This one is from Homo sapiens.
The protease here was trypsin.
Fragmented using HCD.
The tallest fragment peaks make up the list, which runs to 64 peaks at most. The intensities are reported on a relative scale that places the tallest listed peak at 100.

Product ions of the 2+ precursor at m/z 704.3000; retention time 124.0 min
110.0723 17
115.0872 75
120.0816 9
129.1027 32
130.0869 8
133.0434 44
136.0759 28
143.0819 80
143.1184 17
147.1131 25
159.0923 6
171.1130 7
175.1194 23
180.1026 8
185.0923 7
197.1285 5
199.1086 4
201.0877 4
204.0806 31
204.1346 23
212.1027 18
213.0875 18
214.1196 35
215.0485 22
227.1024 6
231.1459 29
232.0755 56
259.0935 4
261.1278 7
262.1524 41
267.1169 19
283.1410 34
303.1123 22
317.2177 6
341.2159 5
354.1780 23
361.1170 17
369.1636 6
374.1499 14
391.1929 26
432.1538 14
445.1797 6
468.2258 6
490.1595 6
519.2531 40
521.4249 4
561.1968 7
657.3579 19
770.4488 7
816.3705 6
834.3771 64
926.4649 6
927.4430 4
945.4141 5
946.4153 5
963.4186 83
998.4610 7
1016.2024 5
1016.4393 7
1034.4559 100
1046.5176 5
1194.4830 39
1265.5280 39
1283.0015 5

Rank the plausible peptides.
(+43.01)-VAC(+57.02)AEEWQESR
Conf.: 0.99
Close rivals: none

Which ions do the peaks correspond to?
{"y1": 175.1194, "y2": 262.1524, "y3": 391.1929, "y4": 519.2531, "y6": 834.3771, "y7": 963.4186, "y8": 1034.4559, "y9": 1194.4830, "y10": 1265.5280, "b1": 143.0819, "b2": 214.1196, "b3": 374.1499, "y6-H2O": 816.3705, "y7-H2O": 945.4141, "y8-H2O": 1016.4393, "a1": 115.0872, "int. AE": 201.0877, "int. AC(+57.02)-CO": 204.0806, "int. AC(+57.02)": 232.0755, "int. EE": 259.0935, "int. AC(+57.02)A": 303.1123, "int. C(+57.02)AE": 361.1170, "int. AC(+57.02)AE": 432.1538, "int. C(+57.02)AEE": 490.1595, "C(cam) immonium": 133.0434, "W immonium": 159.0923, "y7-H2O isotope": 946.4153}